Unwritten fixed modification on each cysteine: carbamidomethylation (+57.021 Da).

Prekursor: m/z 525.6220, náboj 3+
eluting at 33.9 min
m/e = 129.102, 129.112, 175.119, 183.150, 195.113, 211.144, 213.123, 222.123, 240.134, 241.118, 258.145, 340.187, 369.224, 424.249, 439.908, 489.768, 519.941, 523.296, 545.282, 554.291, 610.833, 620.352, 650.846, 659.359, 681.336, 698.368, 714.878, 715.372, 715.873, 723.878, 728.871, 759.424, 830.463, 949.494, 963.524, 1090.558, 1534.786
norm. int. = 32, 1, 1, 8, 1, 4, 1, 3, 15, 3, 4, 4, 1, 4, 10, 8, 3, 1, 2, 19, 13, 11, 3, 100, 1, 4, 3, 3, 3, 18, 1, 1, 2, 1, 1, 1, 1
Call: KEPLEMARPPGPPR 99%
PTMs: none | Molecular formula: C69H115N21O19S | Monoisotopic mass: 1573.8399 Da | Mass error: +2.7 ppm | Bond coverage: 10 of 13
Identified fragments: immonium R 129.112 | y1+ 175.119 | int. PL-CO 183.150 | int. PP 195.113 | int. PL 211.144 | b2-H2O+ 240.134 | b2-NH3+ 241.118 | b2+ 258.145 | int. EPL 340.187 | y3+ 369.224 | y8++ 424.249 | y12+++ 439.908 | y9++ 489.768 | p-NH3+++ 519.941 | y5+ 523.296 | y10-H2O++ 545.282 | y10++ 554.291 | y11++ 610.833 | y6+ 620.352 | y12-NH3++ 650.846 | y12++ 659.359 | int. PLEMAR 698.368 | y13-H2O++ 714.878 | y13-NH3++ 715.372 | y13-NH3++ iso1 715.873 | y13++ 723.878 | y7-NH3+ 759.424 | y8-NH3+ 830.463

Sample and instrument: Sample: Homo sapiens. The spectra were recorded with HCD fragmentation.